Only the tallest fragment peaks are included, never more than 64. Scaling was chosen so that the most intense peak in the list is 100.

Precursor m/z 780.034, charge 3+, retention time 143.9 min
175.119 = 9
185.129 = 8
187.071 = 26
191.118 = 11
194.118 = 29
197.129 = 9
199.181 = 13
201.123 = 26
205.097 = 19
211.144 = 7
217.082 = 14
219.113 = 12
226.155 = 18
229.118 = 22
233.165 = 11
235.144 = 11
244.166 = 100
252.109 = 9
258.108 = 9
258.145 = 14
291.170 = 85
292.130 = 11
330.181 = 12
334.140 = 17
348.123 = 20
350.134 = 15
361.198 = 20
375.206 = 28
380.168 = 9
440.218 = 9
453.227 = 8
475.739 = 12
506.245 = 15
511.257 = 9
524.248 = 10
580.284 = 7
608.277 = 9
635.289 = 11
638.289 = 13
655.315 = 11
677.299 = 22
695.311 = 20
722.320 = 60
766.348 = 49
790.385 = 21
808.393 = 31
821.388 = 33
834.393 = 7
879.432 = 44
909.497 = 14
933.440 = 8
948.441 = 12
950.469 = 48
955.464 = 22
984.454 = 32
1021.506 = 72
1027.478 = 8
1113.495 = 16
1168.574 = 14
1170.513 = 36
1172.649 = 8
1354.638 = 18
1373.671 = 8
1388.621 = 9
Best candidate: DAVTHNQLAAFGEYVSEMMPK
Posterior probability: 0.99
Other candidates: nothing close
Explained intensity: 66%
Bond coverage: 16 of 20
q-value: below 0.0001
Neutral mass: 2337.080 Da
Residues the ladder does not order: D1-A2, V3-H5, P20-K21
Assignments:
175.119 = 9 = n/a
185.129 = 8 = LA internal
187.071 = 26 = b2
191.118 = 11 = AF-CO internal
194.118 = 29 = n/a
197.129 = 9 = n/a
199.181 = 13 = n/a
201.123 = 26 = VT internal
205.097 = 19 = FG internal
211.144 = 7 = n/a
217.082 = 14 = SE internal
219.113 = 12 = AF internal
226.155 = 18 = y2-H2O
229.118 = 22 = n/a
233.165 = 11 = n/a
235.144 = 11 = n/a
244.166 = 100 = y2
252.109 = 9 = HN internal
258.108 = 9 = n/a
258.145 = 14 = a3
291.170 = 85 = n/a
292.130 = 11 = n/a
330.181 = 12 = n/a
334.140 = 17 = FGE internal
348.123 = 20 = SEM internal
350.134 = 15 = GEY internal
361.198 = 20 = n/a
375.206 = 28 = y3
380.168 = 9 = HNQ internal
440.218 = 9 = b8 2+
453.227 = 8 = n/a
475.739 = 12 = b9 2+
506.245 = 15 = y4
511.257 = 9 = b10 2+
524.248 = 10 = b5
580.284 = 7 = n/a
608.277 = 9 = n/a
635.289 = 11 = y5
638.289 = 13 = b6
655.315 = 11 = n/a
677.299 = 22 = n/a
695.311 = 20 = n/a
722.320 = 60 = y6
766.348 = 49 = b7
790.385 = 21 = n/a
808.393 = 31 = n/a
821.388 = 33 = y7
834.393 = 7 = n/a
879.432 = 44 = b8
909.497 = 14 = n/a
933.440 = 8 = b9-NH3
948.441 = 12 = n/a
950.469 = 48 = b9
955.464 = 22 = n/a
984.454 = 32 = y8
1021.506 = 72 = b10
1027.478 = 8 = n/a
1113.495 = 16 = y9
1168.574 = 14 = b11
1170.513 = 36 = y10
1172.649 = 8 = n/a
1354.638 = 18 = b13
1373.671 = 8 = n/a
1388.621 = 9 = y12

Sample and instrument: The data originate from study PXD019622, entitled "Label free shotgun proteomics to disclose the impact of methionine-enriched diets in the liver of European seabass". Organism: Dicentrarchus labrax. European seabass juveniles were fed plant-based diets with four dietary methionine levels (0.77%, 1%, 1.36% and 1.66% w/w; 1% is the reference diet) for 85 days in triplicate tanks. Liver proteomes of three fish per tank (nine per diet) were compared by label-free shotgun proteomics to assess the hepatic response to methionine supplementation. Experimental condition: material: liver; time: 85 days of feeding. Proteolysis: trypsin. The instrument in this experiment was Q Exactive.